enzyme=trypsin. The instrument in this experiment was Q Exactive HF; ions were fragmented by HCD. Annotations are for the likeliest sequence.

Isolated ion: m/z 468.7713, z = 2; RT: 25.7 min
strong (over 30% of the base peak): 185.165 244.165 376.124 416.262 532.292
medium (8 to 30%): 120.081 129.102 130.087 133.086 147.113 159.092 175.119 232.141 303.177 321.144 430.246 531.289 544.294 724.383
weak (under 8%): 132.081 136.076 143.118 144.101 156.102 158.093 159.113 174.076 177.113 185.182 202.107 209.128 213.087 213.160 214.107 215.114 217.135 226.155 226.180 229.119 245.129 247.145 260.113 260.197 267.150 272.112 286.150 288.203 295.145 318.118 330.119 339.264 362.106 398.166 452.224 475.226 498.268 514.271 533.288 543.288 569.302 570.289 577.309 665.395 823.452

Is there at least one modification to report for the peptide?
Negative.

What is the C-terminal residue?
Lysine, i.e. K.

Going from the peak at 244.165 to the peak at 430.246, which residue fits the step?
Taking the difference yields 186.081, in agreement with tryptophan (W), residue mass 186.079.

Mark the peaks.
147.113 -> y1; 244.165 -> y2; 430.246 -> y3; 577.309 -> y4; 724.383 -> y5; 823.452 -> y6; 213.160 -> b2; 129.102 -> y1-H2O; 130.087 -> y1-NH3; 226.155 -> y2-H2O; 185.165 -> a2; 120.081 -> immonium F; 159.092 -> immonium W

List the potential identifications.
IVFFWPK
Estimated confidence: almost certain

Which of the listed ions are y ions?
y1, y2, y3, y4, y5 and y6.

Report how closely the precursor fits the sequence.
By calculation the m/z is 468.7707, which means an error of +1.2 ppm.